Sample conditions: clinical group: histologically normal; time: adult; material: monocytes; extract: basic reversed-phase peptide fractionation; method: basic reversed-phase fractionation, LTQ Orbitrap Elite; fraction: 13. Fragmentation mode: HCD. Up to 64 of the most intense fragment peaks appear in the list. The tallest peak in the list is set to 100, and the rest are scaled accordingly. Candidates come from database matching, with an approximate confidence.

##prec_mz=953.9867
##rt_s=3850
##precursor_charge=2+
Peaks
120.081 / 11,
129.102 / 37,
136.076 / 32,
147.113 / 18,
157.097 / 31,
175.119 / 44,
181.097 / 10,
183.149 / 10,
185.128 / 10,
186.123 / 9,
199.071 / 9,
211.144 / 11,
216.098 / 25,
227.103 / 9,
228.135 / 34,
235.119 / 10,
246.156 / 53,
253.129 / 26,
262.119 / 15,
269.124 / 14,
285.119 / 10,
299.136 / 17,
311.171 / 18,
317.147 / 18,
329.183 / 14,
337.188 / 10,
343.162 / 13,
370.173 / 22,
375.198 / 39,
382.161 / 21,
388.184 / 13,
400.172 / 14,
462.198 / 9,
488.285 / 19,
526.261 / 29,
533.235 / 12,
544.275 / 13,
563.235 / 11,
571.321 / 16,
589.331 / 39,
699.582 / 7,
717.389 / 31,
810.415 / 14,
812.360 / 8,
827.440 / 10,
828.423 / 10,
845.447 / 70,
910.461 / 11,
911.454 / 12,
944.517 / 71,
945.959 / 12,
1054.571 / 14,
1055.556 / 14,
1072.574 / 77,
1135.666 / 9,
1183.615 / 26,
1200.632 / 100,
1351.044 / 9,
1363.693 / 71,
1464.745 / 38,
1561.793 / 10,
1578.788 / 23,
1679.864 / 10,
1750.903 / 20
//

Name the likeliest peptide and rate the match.
[Carbamyl]-IATNTYQQVQQTLEAR
Chance of being right: 99%

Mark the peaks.
mz,ion
1200.632,y10
1072.574,y9
1363.693,y11
944.517,y8
845.447,y7
246.156,y2
175.119,y1
375.198,y3
589.331,y5
1464.745,y12
129.102,a1
228.135,b2
136.076,Imm-Y
157.097,b1
717.389,y6
526.261,b5-18
1183.615,y10-17
216.098,int(TN)
1578.788,y13
488.285,y4
311.171,b3-18
317.147,int(TNT)
299.136,int(TNT-18)
571.321,y5-18
1055.556,y9-17
1054.571,y9-18
329.183,b3
388.184,int(ATNT)
544.275,b5
828.423,y7-17
827.440,y7-18

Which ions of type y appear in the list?
y1, y2, y3, y4, y5, y6, y7, y8, y9, y10, y11, y12 and y13.

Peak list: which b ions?
b1, b2, b3 and b5.

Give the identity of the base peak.
The peak at m/z 1200.632 is y10: the last 10 residues (QQVQQTLEAR), charge 1+.